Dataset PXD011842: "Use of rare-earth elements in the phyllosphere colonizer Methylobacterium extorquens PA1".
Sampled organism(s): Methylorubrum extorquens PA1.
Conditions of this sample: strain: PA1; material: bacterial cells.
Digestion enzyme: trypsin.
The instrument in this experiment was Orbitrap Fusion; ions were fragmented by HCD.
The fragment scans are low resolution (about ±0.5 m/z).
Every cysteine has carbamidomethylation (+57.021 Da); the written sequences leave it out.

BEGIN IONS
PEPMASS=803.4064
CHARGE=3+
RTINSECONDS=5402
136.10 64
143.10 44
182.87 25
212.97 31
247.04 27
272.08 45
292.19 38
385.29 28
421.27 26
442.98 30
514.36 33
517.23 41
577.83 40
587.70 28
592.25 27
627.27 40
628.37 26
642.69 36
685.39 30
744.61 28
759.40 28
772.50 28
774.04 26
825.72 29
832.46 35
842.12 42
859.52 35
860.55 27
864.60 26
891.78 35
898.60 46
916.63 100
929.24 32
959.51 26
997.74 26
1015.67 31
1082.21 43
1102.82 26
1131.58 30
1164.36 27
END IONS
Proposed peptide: AVTEETGATLEYQVGTMIELPR 99%
Formula: C104H170N26O37S
Monoisotopic mass: 2407.1941 Da
Cleavages seen: 8 of 21
Precursor neutral mass: 2407.197 Da
Order not fixed by the main ion series: A1-A8, T9-E11, Y12-Q13, T16-M17, L20-R22
Ion assignments:
136.10 immonium Y
143.10 a2
272.08 y2 or b3
385.29 y3
514.36 y4
627.27 y5
759.40 b8
825.72 y14++
859.52 y7
891.78 b17++
916.63 y8
997.74 y9-H2O
1015.67 y9
1102.82 b11